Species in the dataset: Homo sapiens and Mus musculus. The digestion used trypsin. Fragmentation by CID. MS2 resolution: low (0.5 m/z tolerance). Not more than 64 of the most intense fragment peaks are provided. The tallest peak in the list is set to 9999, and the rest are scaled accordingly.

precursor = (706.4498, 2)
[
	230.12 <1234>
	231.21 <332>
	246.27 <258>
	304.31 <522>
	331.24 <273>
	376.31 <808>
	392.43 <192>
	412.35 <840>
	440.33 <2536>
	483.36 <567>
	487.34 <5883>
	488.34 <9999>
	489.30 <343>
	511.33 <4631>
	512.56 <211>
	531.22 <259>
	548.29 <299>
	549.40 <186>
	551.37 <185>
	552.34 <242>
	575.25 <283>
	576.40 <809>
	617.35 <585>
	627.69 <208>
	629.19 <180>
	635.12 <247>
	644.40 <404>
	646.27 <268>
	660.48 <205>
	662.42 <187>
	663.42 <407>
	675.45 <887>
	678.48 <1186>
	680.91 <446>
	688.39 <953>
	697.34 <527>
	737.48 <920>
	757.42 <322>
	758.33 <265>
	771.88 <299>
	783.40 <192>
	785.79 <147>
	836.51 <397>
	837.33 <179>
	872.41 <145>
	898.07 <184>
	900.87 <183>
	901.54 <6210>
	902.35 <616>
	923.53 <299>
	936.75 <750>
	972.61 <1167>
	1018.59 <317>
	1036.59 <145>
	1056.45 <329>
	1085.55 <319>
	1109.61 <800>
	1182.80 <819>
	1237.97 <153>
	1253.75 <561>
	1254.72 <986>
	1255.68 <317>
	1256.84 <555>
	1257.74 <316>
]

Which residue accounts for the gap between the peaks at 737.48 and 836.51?
For a gap of 99.03, the match is valine (V), with residue mass 99.07.

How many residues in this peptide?
9 residues long.

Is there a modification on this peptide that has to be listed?
Yes. Reportable: a TMT 6/10/11-plex tag on the N-terminus and a TMT 6/10/11-plex tag on K9.

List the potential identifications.
(+229.16)-PLAPEVSIK(+229.16)
Confidence in the match: very strong, 99%

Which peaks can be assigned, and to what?
y1 376.31; a2 412.35; b2 440.33; a3 483.36; b3 511.33; y3 576.40; y4 675.45; b5 737.48; b6 836.51; b6 isotope 837.33; y6 901.54; y6 isotope 902.35; b7 923.53; y7 972.61; b8-H2O 1018.59; b8 1036.59; y8 1085.55

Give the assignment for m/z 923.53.
You are looking at b7 at m/z 923.53, which corresponds to the first 7 residues (PLAPEVS), charge 1+.

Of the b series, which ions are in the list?
b2, b3, b5, b6, b7 and b8.

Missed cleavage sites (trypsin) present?
Zero.

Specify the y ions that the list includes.
y1, y3, y4, y6, y7 and y8.